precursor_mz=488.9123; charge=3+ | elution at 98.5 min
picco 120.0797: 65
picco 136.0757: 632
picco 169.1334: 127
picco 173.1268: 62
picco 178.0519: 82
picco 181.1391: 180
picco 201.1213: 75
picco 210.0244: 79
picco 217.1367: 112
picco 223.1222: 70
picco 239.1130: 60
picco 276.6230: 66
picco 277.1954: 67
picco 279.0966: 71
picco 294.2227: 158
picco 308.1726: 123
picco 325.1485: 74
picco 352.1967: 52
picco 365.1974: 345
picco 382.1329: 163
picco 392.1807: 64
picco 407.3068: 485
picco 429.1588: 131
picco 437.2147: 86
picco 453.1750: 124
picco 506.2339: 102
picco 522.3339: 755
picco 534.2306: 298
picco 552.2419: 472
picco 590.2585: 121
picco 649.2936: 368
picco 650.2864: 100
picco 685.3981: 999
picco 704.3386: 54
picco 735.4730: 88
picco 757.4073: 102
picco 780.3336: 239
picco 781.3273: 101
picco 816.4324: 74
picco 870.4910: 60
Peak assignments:
- y1+ +R[Label:13C(6)], 181.1391
- y2+ +I, 294.2227
- y3+ +I, 407.3068
- y4+ +D, 522.3339
- y5+ +Y, 685.3981
- y6+ +M, 816.4324
- b3+ +VAH, 308.1726
- b4+ +E, 437.2147
- b5+ +D, 552.2419
- b5++, 276.6230
- b6+ +P, 649.2936
- b6++, 325.1485
- b7+ +M, 780.3336
- y2-NH3+, 277.1954
- b5-H2O+, 534.2306
- int. YD, 279.0966
- int. HED, 382.1329
- int. YDI, 392.1807
- int. AHED, 453.1750
- immonium Y, 136.0757
Top hit: VAHEDPMYDIIR[Label:13C(6)] (confidence 99%)
Mods: a heavy SILAC label on R12
Formula: C58[13C]6H99N17O20S
Calculated monoisotopic mass: 1463.7174 Da
Matched intensity: 73%
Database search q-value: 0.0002
Protein's organism: Homo sapiens
Measured neutral mass: 1463.715 Da

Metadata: The specimen is from Homo sapiens. Sample conditions: strain: HEK293T; material: cells; extract: FLAG pull-down of PP7-tagged RNA. Proteolytic enzyme: trypsin. For these measurements the instrument was Orbitrap Fusion and fragmentation was done by HCD.